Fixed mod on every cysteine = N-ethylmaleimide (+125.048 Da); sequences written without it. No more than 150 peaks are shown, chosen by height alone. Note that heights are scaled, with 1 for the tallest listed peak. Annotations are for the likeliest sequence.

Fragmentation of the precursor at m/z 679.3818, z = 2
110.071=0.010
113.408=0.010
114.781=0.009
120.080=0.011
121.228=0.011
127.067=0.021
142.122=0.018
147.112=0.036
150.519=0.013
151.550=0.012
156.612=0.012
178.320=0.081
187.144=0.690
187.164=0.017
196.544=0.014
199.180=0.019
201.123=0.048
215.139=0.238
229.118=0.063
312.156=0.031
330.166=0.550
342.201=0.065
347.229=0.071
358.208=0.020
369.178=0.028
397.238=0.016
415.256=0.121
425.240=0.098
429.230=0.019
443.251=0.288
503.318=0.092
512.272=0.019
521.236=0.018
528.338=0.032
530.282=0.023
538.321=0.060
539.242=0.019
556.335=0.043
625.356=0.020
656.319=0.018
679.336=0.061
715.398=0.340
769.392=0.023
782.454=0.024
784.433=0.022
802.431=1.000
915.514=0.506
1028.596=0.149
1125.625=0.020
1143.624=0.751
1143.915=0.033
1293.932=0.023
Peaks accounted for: y1 (147.112), y3 (347.229), y5 (503.318), y7 (715.398), y8 (802.431), y9 (915.514), y10 (1028.596), y11 (1143.624), b2 (215.139), b3 (330.166), b4 (443.251), b5 (556.335), b3-H2O (312.156), b4-H2O (425.240), b5-H2O (538.321), b6-H2O (625.356), a2 (187.144), a4 (415.256), a5 (528.338), int(IS) (201.123), int(ID) (229.118), int(IDL) (342.201), int(PDGV) (369.178)
Possible peptides:
1. TIDLISPDGVTVK (confidence 99%)
Formula: C60H104N14O21
Theoretical neutral mass: 1356.7500 Da
Share of listed intensity explained: 90%
Neutral mass: 1356.749 Da
Stretches of unproven order: T1-I2, P7-D8, G9-V10, T11-V12

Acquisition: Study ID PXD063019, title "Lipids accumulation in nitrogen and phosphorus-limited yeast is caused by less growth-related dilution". Organisms in this study: Yarrowia lipolytica and Rhodotorula toruloides. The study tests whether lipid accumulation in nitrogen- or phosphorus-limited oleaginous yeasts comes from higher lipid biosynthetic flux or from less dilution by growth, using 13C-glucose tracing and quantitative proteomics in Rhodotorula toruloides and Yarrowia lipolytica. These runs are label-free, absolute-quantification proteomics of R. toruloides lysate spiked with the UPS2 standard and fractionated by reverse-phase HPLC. Sample conditions: strain: IFO0880; material: cells; method: label-free data-dependent acquisition, Orbitrap Fusion Lumos. The proteins underwent trypsin digestion. Fragmentation technique: HCD.